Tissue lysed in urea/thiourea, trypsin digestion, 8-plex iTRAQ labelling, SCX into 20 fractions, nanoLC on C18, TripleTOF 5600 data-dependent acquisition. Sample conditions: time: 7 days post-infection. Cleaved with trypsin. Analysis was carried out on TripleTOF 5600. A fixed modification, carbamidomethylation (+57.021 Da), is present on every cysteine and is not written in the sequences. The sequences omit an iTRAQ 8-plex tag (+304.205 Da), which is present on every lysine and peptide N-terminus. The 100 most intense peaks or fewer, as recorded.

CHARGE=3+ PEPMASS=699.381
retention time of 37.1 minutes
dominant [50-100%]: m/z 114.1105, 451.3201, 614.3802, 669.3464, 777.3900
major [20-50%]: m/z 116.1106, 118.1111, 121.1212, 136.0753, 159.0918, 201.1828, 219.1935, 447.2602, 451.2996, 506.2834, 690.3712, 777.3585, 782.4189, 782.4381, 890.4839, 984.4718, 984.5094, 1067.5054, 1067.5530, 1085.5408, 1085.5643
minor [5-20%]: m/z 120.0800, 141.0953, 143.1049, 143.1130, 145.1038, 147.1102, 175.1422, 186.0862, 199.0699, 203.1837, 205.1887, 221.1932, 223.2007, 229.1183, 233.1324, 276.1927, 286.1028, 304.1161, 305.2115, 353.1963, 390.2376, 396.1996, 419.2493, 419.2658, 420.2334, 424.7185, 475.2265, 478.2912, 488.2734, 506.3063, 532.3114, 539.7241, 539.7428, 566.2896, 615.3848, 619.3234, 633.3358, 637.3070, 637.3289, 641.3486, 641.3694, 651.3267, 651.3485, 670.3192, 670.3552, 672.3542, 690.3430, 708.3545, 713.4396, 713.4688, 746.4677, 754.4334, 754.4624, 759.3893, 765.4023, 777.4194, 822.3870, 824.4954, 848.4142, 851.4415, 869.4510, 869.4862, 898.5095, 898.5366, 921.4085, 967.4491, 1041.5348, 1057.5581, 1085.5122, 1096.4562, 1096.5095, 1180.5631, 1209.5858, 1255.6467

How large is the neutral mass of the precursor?
2095.121 Da = 3 × (m/z − 1.00728).

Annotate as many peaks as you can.
- 114.1105: tag reporter
- 116.1106: tag reporter
- 118.1111: tag reporter
- 121.1212: tag reporter
- 136.0753: Y immonium
- 286.1028: internal-SDT-H2O
- 304.1161: internal-SDT
- 305.2115: tag ion
- 419.2493: b1
- 451.3201: y1
- 478.2912: a2
- 488.2734: b2-H2O
- 506.2834: b2
- 506.3063: y6(2+)
- 614.3802: y2
- 615.3848: y2 iso1
- 641.3486: a3
- 651.3485: b3-H2O
- 669.3464: b3
- 670.3552: b3 iso1
- 713.4396: y3
- 754.4334: a4
- 765.4023: b4-NH3
- 782.4381: b4
- 824.4954: y4-NH3
- 851.4415: b5-H2O
- 869.4510: b5
- 898.5366: y5
- 967.4491: b6-NH3
- 984.5094: b6
- 1085.5408: b7
- 1255.6467: b9

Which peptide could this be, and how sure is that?
NSYISDTLGQVYK, probability 99%

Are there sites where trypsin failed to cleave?
Zero.

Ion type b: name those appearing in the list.
b1, b2, b3, b4, b5, b6, b7 and b9.